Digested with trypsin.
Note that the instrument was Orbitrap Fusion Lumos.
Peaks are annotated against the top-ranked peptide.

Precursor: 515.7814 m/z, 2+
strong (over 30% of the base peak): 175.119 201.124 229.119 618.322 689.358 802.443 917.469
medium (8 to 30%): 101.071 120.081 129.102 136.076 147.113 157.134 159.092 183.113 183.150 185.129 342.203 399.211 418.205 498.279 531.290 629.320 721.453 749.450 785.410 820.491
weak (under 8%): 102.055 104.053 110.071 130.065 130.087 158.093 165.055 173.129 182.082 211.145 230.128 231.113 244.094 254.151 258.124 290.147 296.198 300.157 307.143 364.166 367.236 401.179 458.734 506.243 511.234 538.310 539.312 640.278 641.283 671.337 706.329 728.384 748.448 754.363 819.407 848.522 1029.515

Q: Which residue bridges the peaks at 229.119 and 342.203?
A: The two peaks differ by 113.084; this matches leucine or isoleucine (L/I), residue mass 113.084.

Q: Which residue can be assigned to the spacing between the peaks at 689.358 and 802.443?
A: The match is leucine or isoleucine (L/I): gap 113.085, residue mass 113.084.

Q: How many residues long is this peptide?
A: Peptide length = 9 residues.

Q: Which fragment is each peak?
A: 175.119 [y1+], 290.147 [y2+], 418.205 [y3+], 531.290 [y4+], 618.322 [y5+], 689.358 [y6+], 802.443 [y7+], 917.469 [y8+], 229.119 [b2+], 342.203 [b3+], 158.093 [y1-NH3+], 401.179 [y3-NH3+], 785.410 [y7-NH3+], 201.124 [a2+], 157.134 [internal LA-CO], 185.129 [internal LA], 244.094 [internal QD], 300.157 [internal N[+0.9840]LA], 101.071 [Imm-Q]

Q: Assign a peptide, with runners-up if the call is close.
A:
#1 LN[+0.9840]LASIQDR	0.99

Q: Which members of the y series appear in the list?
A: y1, y2, y3, y4, y5, y6, y7 and y8.

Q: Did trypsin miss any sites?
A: No.